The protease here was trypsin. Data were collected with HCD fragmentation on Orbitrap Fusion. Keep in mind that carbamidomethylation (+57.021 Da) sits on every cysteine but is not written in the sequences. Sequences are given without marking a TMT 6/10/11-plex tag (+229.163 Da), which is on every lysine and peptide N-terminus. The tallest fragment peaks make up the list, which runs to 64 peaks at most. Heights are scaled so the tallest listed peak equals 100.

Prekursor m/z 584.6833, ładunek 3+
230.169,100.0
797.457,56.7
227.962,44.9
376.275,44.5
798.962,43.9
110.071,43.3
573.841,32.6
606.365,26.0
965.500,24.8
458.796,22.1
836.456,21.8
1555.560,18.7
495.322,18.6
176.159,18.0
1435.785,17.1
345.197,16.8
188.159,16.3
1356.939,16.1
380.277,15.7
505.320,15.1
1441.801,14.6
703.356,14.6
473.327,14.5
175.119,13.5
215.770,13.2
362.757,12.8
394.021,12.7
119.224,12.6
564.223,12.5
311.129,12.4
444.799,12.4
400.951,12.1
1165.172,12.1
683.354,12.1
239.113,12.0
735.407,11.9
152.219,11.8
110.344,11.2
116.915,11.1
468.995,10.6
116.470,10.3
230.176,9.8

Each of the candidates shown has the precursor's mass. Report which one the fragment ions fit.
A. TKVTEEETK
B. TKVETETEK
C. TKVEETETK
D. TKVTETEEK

Option B: TKVETETEK. Counting the matched b and y ions gives 6 for A, 8 for B, 6 for C and 5 for D.

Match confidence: 99%
Peak annotations:
230.169  tag ion
376.275  y1
458.796  b4^2
505.320  y2
573.841  b6^2
606.365  y3
735.407  y4
836.456  y5
965.500  y6